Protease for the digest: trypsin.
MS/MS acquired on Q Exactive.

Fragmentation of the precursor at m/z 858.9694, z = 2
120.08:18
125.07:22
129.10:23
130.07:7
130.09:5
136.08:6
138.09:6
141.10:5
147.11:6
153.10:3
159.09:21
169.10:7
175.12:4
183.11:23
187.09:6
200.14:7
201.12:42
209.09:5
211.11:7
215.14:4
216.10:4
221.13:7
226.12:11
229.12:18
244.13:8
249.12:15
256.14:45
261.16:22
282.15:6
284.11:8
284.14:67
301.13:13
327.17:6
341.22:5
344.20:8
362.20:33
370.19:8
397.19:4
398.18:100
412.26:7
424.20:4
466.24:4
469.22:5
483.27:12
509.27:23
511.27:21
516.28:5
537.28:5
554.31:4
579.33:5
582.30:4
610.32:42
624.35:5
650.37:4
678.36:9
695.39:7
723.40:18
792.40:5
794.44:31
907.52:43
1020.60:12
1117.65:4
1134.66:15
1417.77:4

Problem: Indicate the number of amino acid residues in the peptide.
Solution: Length: 15 residues.

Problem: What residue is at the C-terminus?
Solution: Lysine, i.e. K.

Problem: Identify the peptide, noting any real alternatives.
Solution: EVAPWNILAITFTNK, confident

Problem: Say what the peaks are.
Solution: 398.18 = internal PWN; 284.14 = internal PW; 256.14 = internal PW-CO; 907.52 = y8; 610.32 = y5; 201.12 = a2; 362.20 = y3; 794.44 = y7; 129.10 = y1-H2O; 509.27 = y4; 261.16 = y2; 511.27 = internal PWNI; 159.09 = immonium W; 229.12 = b2; 120.08 = immonium F; 723.40 = y6; 1134.66 = y10; 249.12 = internal TF; 301.13 = internal WN; 1020.60 = y9; 244.13 = y2-NH3; 344.20 = y3-H2O; 211.11 = b2-H2O; 221.13 = internal TF-CO; 412.26 = internal NILA; 169.10 = internal AP; 695.39 = internal PWNILA; 147.11 = y1; 282.15 = b3-H2O; 130.09 = y1-NH3; 792.40 = b7-H2O; 141.10 = internal AP-CO; 341.22 = internal NIL; 469.22 = internal APWN; 624.35 = internal PWNIL; 1417.77 = y12; 215.14 = internal IT; 216.10 = internal TN